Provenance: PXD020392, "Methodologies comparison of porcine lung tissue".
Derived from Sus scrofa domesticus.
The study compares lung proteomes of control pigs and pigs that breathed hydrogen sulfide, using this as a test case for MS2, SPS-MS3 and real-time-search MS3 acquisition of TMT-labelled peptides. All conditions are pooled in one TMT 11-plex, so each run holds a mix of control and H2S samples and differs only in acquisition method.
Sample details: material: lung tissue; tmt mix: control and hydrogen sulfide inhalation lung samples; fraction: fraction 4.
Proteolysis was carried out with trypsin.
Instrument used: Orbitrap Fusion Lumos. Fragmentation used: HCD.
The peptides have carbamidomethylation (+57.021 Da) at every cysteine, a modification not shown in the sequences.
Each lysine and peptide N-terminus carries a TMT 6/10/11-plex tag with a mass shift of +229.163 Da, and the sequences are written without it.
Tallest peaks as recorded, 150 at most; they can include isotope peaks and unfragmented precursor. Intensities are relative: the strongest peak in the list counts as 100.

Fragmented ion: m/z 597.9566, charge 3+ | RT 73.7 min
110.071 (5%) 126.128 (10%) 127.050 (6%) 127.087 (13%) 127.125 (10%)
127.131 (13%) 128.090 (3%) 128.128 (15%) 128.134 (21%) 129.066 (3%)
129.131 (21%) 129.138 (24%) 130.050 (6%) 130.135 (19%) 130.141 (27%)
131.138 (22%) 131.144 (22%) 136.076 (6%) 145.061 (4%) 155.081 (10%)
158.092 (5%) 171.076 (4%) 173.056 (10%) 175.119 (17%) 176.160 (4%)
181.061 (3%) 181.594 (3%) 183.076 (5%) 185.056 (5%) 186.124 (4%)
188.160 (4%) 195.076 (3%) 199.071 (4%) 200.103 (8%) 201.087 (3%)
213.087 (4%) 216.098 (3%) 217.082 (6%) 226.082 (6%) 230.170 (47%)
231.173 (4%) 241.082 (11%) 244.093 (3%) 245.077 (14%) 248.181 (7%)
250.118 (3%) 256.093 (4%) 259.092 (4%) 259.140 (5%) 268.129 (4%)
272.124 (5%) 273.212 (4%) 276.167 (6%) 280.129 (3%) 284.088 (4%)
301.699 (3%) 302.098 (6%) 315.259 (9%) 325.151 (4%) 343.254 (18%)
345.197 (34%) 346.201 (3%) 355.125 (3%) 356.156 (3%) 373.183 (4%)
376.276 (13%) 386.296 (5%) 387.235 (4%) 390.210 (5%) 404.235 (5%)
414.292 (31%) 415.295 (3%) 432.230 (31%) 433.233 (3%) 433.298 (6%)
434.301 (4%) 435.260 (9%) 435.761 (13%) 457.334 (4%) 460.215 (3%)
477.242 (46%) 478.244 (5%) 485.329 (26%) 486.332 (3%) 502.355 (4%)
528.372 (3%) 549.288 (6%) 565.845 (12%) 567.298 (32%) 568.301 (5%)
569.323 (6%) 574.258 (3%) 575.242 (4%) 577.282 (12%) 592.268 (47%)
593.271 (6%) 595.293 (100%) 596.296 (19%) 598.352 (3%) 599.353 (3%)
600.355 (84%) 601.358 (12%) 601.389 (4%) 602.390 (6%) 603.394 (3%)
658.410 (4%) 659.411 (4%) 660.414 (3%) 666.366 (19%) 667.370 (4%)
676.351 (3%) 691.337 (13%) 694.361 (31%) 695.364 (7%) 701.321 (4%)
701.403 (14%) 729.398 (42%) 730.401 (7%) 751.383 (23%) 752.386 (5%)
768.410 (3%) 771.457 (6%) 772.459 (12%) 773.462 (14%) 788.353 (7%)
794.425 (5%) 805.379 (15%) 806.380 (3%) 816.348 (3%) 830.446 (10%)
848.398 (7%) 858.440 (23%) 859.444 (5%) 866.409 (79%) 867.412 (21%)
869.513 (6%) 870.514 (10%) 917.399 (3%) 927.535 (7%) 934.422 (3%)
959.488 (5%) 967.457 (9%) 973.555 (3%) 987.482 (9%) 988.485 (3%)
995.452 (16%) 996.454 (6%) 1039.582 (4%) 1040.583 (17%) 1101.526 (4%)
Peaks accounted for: 175.119 y1 +R | 276.167 y2 +T | 390.210 y3 +N | 477.242 y4 +S | 592.268 y5 +D | 691.337 y6 +V | 805.379 y7 +N | 934.422 y8 +E | 343.254 b1 +L | 414.292 b2 +A | 485.329 b3 +A | 600.355 b4 +D | 729.398 b5 +E | 858.440 b6 +E | 987.482 b7 +E | 1101.526 b8 +N | 158.092 y1-NH3 | 259.140 y2-NH3 | 373.183 y3-NH3 | 460.215 y4-NH3 | 574.258 y5-H2O | 575.242 y5-NH3 | 788.353 y7-NH3 | 917.399 y8-NH3 | 315.259 a1 | 386.296 a2 | 457.334 a3 | 701.403 a5 | 830.446 a6 | 959.488 a7 | 230.170 intact tag | 126.128 reporter ion | 127.125 reporter ion | 127.131 reporter ion | 128.128 reporter ion | 128.134 reporter ion | 129.131 reporter ion | 129.138 reporter ion | 130.135 reporter ion | 130.141 reporter ion | 131.138 reporter ion | 131.144 reporter ion | 231.173 intact tag 13C | 415.295 b2 13C | 478.244 y4 13C | 486.332 b3 13C | 593.271 y5 13C | 601.358 b4 13C | 730.401 b5 13C | 806.380 y7 13C | 859.444 b6 13C | 988.485 b7 13C
Proposed sequence: LAADEEENVDSNTR
Match probability: 0.99
Modified residues: only the fixed ones | Molecular formula: C69[13C]4H119N20[15N]O31 | Calculated mass: 1790.8485 Da | Bonds covered: 13 of 13 | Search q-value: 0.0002 | Neutral mass: 1790.848 Da